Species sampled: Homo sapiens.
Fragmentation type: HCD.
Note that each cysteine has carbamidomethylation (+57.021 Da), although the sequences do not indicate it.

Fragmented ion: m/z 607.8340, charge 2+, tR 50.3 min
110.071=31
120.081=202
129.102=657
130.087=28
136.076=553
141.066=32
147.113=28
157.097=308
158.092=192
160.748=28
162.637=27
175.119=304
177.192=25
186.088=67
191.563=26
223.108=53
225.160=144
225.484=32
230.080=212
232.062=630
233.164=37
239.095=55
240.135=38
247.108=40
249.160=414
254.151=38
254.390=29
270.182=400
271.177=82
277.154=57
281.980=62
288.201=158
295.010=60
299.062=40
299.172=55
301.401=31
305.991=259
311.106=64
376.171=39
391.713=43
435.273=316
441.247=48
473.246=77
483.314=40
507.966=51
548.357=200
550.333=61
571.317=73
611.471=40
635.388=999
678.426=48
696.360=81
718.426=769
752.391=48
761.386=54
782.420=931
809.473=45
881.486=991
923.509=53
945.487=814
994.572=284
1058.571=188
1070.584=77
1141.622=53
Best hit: GVLYM[Oxidation]SLFIR
Chance of being right: 0.99
Modified residues: oxidation on M5
Formula: C57H91N13O14S
Monoisotopic mass: 1213.6529 Da
Precursor error: +0.4 ppm
From protein: Phosphatidylinositol polyphosphate 5-phosphatase type IV (INPP5E, Q9NRR6)
Position in protein: 369-378
Precursor neutral mass: 1213.653 Da
Order taken from the database: G1-V2
Assigned peaks: 635.388 is y5, 881.486 is y7-CH4SO, 782.420 is y6, 945.487 is y7, 718.426 is y6-CH4SO, 129.102 is a2, 136.076 is Imm-Y, 249.160 is internal LY-CO, 270.182 is b3, 435.273 is y3, 157.097 is b2, 175.119 is y1, 994.572 is y8-CH4SO, 120.081 is Imm-F, 548.357 is y4, 158.092 is y1-NH3, 1058.571 is y8, 288.201 is y2, 271.177 is y2-NH3, 473.246 is y7++, 311.106 is internal YM[Oxidation], 277.154 is internal LY, 441.247 is y7-CH4SO++, 391.713 is y6++